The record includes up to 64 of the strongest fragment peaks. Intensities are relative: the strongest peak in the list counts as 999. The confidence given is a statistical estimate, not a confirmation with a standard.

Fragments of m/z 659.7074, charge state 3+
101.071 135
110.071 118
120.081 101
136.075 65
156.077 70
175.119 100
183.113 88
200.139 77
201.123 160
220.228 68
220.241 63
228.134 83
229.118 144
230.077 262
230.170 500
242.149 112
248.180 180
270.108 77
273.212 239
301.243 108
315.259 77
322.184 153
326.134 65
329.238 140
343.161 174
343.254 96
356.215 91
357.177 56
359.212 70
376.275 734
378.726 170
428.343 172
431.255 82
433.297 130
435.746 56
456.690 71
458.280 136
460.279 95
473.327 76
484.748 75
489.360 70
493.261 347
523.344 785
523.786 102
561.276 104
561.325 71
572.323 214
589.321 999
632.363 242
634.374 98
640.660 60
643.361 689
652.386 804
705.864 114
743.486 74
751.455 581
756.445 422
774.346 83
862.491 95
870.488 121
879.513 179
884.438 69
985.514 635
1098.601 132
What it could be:
#1 (tmt)-EVNALNDLQVEFK(tmt), probability 99%
Formula: C83[13C]8H147N19[15N]2O27 | Calculated monoisotopic mass: 1976.0984 Da | Matched intensity: 60% | Bonds covered: 12 of 12 | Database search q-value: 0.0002 | Order not shown by the fragments: none
Identified fragments: 101.071 [immonium Q], 120.081 [immonium F], 200.139 [internal LN-CO], 201.123 [internal DL-CO], 228.134 [internal LN], 229.118 [internal DL], 230.077 [internal ND], 230.170 [cleaved tag], 242.149 [internal LQ], 343.161 [internal LND], 357.177 [internal DLQ], 359.212 [b1], 376.275 [y1], 431.255 [y5-H2O++], 458.280 [b2], 523.344 [y2], 572.323 [b3], 634.374 [y3-H2O], 643.361 [b4], 652.386 [y3], 751.455 [y4], 756.445 [b5], 862.491 [y5-NH3], 870.488 [b6], 879.513 [y5], 985.514 [b7], 1098.601 [b8]

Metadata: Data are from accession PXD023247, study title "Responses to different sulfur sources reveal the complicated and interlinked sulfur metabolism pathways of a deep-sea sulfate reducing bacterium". Derived from Oceanidesulfovibrio marinus. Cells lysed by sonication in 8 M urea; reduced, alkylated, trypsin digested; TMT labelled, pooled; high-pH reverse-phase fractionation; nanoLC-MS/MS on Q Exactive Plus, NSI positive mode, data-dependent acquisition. Experimental condition: run type: fraction series; strain: CS1; material: cells. The digesting enzyme was trypsin. Precursors were fragmented using HCD; instrument: Q Exactive Plus.